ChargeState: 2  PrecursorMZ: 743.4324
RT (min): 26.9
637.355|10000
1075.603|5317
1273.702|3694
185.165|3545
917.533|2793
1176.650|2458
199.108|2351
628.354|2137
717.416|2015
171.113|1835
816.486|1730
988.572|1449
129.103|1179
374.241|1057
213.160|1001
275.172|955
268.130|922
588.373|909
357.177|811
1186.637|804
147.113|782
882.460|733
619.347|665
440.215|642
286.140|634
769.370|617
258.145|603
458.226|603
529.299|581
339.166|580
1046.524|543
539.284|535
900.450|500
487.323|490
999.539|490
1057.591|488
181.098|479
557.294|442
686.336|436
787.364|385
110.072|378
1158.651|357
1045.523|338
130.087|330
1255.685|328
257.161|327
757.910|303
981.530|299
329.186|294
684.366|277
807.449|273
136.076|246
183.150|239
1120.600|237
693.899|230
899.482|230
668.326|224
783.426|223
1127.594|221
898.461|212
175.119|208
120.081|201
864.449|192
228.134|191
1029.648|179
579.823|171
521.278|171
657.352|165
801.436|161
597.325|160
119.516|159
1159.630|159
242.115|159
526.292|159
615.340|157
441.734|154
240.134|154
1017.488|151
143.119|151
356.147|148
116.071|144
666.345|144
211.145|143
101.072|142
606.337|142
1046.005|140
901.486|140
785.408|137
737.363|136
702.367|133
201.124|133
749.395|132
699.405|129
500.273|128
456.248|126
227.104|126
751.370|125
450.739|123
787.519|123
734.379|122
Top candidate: VIPTSATVETIVQK
Confidence in the match: 99%
Also possible: none found
Elemental formula: C66H116N16O22
From protein: Large ribosomal subunit protein uL10 (rpl10, Q6M0L1)
Protein positions: 237-250
Species: Methanococcus maripaludis
Cleavage: one end was not made by the enzyme
Order not shown by the fragments: none
Fragment annotation: 101.072 = Q immonium | 129.103 = y1-H2O | 130.087 = y1-NH3 | 147.113 = y1 | 171.113 = internal-PT-CO | 181.098 = internal-PT-H2O | 183.150 = internal-IP-CO | 185.165 = a2 | 199.108 = internal-PT | 201.124 = internal-TV | 211.145 = internal-IP | 213.160 = b2 | 228.134 = internal-VQ | 257.161 = y2-H2O | 258.145 = y2-NH3 | 268.130 = internal-PTS-H2O | 275.172 = y2 | 286.140 = internal-PTS | 357.177 = internal-PTSA | 374.241 = y3 | 458.226 = internal-PTSAT | 487.323 = y4 | 529.299 = y10-H2O^2 | 557.294 = internal-PTSATV | 579.823 = y11-H2O^2 | 588.373 = y5 | 628.354 = y12-H2O^2 | 637.355 = y12^2 | 693.899 = y13^2 | 699.405 = y6-H2O | 717.416 = y6 | 816.486 = y7 | 917.533 = y8 | 981.530 = b10-H2O | 988.572 = y9 | 999.539 = b10 | 1057.591 = y10-H2O | 1075.603 = y10 | 1158.651 = y11-H2O | 1159.630 = y11-NH3 | 1176.650 = y11 | 1255.685 = y12-H2O | 1273.702 = y12

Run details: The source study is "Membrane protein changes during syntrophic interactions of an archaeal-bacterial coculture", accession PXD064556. The study's record names Nitratidesulfovibrio vulgaris str. Hildenborough and Methanococcus maripaludis S2. Recorded for this sample: treatment: monoculture; material: whole cells; medium: CCMA medium, anaerobic, 37 °C; time: stationary phase. Proteins were cut into peptides with trypsin. For these measurements the instrument was Orbitrap Exploris 480 and fragmentation was done by HCD.